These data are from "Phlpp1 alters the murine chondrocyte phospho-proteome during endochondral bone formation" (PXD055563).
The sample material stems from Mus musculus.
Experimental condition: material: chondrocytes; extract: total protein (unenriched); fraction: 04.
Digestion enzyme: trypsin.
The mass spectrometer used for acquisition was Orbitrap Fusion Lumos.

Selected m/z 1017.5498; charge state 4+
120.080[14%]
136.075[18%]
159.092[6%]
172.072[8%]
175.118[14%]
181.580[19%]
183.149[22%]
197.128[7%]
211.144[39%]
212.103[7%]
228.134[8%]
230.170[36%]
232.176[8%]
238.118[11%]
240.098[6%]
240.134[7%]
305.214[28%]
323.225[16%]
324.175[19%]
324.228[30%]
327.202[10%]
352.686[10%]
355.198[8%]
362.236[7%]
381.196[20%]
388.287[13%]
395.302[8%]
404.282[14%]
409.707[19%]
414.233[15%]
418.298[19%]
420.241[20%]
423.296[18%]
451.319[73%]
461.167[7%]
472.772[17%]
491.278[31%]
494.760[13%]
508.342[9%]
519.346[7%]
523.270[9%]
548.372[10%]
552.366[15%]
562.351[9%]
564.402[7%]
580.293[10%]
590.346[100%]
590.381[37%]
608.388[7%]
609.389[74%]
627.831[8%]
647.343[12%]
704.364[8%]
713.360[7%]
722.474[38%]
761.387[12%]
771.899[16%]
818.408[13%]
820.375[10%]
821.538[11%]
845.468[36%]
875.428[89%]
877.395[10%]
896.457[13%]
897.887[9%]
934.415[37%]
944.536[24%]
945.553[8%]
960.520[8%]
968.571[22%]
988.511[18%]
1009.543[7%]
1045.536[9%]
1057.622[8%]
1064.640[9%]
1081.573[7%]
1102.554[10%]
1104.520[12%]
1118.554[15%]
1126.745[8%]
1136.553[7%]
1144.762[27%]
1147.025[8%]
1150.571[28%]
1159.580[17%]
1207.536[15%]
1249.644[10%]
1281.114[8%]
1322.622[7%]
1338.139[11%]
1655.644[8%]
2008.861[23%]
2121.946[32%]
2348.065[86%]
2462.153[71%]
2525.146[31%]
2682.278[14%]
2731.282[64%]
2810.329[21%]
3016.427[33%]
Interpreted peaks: 451.32 [y1 +K[+304.2071]]; 552.37 [y2 +T]; 609.39 [y3 +G]; 722.47 [y4 +I]; 821.54 [y5 +V]; 1144.76 [y8 +PLL]; 420.24 [b1 +[+304.2071]-D]; 491.28 [b2 +A]; 590.35 [b3 +V]; 845.47 [b6 +PTG]; 944.54 [b7 +V]; 1057.62 [b8 +L]; 2682.28 [b22]; 2810.33 [b23 +Q]; 1126.75 [y8-18]; 562.35 [a3]; 324.23 [int(IPL)]; 355.20 [int(VPTG)]; 423.30 [int(PLLV)]; 120.08 [immonium F]; 136.08 [immonium Y]; 305.21 [cleaved tag]
Likeliest peptide: [+304.2071]-DAVPTGVLVTNGDYDREQFADNQIPLLVIGTK[+304.2071] 90%
Mods: a TMTpro tag on the N-terminus and a TMTpro tag on K32
Monoisotopic mass: 4066.1872 Da
Matched intensity: 32%
Bonds covered: 14 of 31
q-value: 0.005
Taxon: Mus musculus
Residues whose order the peaks leave open: P4-G6, V9-N22, P25-L27